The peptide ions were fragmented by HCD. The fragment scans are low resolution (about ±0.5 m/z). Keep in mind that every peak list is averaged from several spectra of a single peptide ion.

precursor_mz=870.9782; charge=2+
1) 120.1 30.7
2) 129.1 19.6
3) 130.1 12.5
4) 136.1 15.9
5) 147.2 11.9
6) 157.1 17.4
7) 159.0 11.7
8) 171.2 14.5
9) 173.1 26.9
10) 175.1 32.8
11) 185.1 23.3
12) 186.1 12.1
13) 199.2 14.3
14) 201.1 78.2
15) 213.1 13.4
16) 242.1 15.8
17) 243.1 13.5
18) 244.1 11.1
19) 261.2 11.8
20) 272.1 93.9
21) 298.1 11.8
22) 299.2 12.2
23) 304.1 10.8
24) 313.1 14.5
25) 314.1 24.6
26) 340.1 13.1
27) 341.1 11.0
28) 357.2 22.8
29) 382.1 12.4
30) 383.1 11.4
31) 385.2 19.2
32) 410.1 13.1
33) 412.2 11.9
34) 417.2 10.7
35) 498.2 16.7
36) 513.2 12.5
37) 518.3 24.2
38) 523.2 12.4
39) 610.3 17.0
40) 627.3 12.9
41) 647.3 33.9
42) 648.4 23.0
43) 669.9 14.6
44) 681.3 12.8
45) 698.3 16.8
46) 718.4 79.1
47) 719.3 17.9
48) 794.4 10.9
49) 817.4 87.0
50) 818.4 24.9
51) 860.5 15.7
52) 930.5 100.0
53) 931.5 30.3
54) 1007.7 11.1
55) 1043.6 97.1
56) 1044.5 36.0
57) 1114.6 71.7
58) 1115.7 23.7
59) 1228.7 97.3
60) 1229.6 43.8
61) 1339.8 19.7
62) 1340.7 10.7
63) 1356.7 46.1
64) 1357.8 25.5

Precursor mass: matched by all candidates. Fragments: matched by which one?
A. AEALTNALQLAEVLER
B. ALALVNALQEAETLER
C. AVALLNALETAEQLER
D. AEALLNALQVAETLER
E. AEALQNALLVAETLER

AEALQNALLVAETLER, listed as E. Match counts for b and y ions: 7 for A, 7 for B, 5 for C, 12 for D and 18 for E.

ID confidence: 99%
Labelled peaks: y1 at 175.1, y2 at 304.1, y3 at 417.2, y4 at 518.3, y5 at 647.3, y6 at 718.4, y7 at 817.4, y8 at 930.5, y9 at 1043.6, y10 at 1114.6, y11 at 1228.7, y12 at 1356.7, b2 at 201.1, b3 at 272.1, b4 at 385.2, b5 at 513.2, b6 at 627.3, b7 at 698.3, y1-18 at 157.1, b6-17 at 610.3, b7-17 at 681.3, b8-17 at 794.4, a2 at 173.1, a4 at 357.2, y6 isotope at 719.3, y7 isotope at 818.4, y8 isotope at 931.5, y9 isotope at 1044.5, y10 isotope at 1115.7, y11 isotope at 1229.6, y12 isotope at 1357.8